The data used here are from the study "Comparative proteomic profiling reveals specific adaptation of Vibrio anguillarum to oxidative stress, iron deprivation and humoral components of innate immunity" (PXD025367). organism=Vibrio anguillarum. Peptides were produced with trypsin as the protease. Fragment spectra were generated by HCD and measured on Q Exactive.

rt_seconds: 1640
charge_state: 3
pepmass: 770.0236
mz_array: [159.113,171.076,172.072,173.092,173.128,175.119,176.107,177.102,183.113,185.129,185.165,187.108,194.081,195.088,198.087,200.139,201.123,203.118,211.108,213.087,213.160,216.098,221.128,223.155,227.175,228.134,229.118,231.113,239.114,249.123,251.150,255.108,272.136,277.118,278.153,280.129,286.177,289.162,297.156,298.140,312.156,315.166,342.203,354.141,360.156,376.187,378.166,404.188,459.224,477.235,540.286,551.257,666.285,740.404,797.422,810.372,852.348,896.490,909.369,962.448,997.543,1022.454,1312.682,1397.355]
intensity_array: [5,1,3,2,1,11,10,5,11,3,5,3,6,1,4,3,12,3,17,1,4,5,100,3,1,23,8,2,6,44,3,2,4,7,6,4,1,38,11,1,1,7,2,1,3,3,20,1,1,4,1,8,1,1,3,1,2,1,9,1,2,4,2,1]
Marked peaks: 175.119: y1; 289.162: y2; 404.188: y3; 551.257: y4; 666.285: y5; 852.348: y7; 909.369: y8; 1022.454: y9; 249.123: b2; 378.166: b3; 477.235: b4; 272.136: y2-17; 231.113: b2-18; 360.156: b3-18; 459.224: b4-18; 221.128: a2; 172.072: int NG; 173.092: int AT; 185.129: int LA; 185.165: int VL-28; 198.087: int TN-18; 201.123: int EV-28; 211.108: int EV-18; 213.160: int VL; 216.098: int TN; 223.155: int HL-28; 228.134: int LGG; 229.118: int EV; 239.114: int TH; 251.150: int HL; 277.118: int FE; 286.177: int LAT; 342.203: int EVL; 354.141: int DTH; 376.187: int FEV
Likeliest peptide: TFEVLATNGDTHLGGEDFDNR
Reliability: 99%
Other contenders: none
Modifications: none | Calculated monoisotopic mass: 2307.0404 Da | Mass error: +3.7 ppm | Matched intensity: 79% | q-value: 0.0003 | Organism: Vibrio anguillarum | Observed mass: 2307.049 Da